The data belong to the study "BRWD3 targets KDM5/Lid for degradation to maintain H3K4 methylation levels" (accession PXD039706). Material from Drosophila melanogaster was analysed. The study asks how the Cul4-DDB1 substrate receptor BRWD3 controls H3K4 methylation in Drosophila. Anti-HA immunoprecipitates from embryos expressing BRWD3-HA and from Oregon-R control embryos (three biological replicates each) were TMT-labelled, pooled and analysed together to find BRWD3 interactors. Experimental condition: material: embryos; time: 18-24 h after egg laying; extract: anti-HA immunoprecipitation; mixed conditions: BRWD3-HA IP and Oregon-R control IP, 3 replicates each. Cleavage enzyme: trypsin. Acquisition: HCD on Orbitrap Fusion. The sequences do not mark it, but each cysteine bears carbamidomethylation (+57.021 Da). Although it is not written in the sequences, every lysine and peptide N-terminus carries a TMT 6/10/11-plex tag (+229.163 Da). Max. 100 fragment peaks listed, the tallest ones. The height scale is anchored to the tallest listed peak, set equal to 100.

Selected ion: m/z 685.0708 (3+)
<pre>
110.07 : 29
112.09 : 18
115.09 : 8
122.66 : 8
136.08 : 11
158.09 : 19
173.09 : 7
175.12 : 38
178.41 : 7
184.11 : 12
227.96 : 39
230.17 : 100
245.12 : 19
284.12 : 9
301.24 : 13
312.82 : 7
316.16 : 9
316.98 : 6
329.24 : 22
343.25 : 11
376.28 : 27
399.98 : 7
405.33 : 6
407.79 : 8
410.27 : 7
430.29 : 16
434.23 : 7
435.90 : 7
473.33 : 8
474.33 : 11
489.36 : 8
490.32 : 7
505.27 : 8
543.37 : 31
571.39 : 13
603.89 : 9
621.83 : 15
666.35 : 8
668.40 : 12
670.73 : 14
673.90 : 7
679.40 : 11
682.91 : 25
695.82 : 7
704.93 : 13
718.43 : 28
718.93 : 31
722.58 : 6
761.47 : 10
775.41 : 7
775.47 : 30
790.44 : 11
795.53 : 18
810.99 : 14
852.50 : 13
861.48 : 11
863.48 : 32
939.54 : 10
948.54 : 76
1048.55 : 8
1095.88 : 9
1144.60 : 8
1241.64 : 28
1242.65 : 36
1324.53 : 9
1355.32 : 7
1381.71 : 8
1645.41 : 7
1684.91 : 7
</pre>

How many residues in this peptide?
Number of residues: 18.

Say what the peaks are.
175.12: y1 | 434.23: y4 | 505.27: y5 | 790.44: y8 | 861.48: y9 | 1144.60: y12 | 1241.64: y13 | 329.24: b1 | 430.29: b2 | 543.37: b3 | 682.91: b11^2+ | 718.43: b12^2+ | 158.09: y1-NH3 | 245.12: y2-NH3 | 316.16: y3-NH3 | 795.53: b5-NH3 | 673.90: b11-H2O^2+ | 852.50: b15-NH3^2+ | 301.24: a1 | 679.40: parent-NH3^3+ | 284.12: internal PGE | 112.09: Imm-R-NH3 | 230.17: cleaved tag | 718.93: b12^2+ isotope | 1242.65: y13 isotope

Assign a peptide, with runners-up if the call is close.
VTLIRPPGEATAIATASR
Reliability: near certain

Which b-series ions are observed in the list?
b1, b2, b3, b11 and b12.

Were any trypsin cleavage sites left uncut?
None present.